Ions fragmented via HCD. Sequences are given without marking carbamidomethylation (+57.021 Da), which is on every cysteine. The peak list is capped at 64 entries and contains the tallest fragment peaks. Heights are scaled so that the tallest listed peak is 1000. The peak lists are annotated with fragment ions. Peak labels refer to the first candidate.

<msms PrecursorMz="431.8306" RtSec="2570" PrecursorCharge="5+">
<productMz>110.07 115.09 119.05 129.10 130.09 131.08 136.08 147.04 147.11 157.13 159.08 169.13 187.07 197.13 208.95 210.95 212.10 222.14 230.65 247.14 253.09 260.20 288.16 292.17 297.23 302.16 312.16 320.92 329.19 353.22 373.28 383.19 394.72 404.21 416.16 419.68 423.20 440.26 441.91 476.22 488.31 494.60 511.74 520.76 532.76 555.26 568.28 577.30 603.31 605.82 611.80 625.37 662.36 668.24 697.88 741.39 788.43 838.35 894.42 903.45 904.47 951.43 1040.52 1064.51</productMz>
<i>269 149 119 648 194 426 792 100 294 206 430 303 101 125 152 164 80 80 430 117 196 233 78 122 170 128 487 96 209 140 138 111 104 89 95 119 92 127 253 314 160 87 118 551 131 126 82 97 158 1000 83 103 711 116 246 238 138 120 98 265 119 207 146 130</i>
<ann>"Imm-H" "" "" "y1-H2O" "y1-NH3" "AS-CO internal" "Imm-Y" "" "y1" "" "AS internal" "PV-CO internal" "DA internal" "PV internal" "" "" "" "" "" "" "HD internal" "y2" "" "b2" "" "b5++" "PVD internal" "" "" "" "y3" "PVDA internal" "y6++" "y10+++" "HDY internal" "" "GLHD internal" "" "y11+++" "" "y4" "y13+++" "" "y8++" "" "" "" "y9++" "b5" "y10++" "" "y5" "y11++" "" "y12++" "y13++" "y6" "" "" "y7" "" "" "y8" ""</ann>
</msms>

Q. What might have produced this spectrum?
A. YKPVDASALGLHDYHDIIK 0.99